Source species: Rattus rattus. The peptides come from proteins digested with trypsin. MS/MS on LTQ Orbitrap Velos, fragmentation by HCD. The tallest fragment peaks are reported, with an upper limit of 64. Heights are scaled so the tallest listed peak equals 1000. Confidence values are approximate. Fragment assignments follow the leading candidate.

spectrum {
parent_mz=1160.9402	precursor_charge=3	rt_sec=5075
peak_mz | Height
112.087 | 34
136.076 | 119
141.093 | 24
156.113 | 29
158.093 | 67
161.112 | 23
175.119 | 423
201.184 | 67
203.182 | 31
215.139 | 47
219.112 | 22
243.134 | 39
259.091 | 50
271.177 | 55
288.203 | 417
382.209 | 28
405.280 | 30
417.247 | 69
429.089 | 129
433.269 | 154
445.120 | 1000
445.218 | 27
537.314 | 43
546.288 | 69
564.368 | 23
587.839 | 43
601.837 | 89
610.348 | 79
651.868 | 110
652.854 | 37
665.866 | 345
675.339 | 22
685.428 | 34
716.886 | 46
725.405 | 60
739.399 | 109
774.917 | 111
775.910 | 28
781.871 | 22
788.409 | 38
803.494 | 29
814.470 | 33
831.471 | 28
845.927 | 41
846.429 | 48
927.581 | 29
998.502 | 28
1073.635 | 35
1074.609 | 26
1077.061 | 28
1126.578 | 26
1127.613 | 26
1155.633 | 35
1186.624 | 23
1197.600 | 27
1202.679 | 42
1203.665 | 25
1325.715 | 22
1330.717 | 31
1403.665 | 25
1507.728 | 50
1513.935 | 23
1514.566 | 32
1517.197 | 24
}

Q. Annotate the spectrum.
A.
y1 +R: 175.119
y2 +L: 288.203
y3 +E: 417.247
y4 +E: 546.288
y5 +E: 675.339
y6 +L: 788.409
y16++: 845.927
b1 +[+304.2054]-Q: 433.269
b6: 1073.635
b6++: 537.314
b7 +E: 1202.679
b7++: 601.837
b8 +Q: 1330.717
b8++: 665.866
b9++ +F: 739.399
b10++ +A: 774.917
y1-NH3: 158.093
y2-NH3: 271.177
y10-NH3: 1126.578
y11-NH3: 1197.600
b3-NH3: 685.428
b4-NH3: 814.470
a1: 405.280
internal EL-CO: 215.139
internal FA: 219.112
internal EL: 243.134
internal EE: 259.091
immonium R-NH3: 112.087
immonium Y: 136.076
y16++ isotope: 846.429
b7 isotope: 1203.665

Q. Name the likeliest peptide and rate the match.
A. [+304.2054]-QLRELEEQFALEAGGYQAGAARLEEELR (confident, 99%)

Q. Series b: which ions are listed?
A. b1, b6, b7, b8, b9 and b10.

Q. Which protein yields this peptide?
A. Peripherin (Prph, P21807, Rattus norvegicus), residues 336 to 363 (shared; other genes: 1).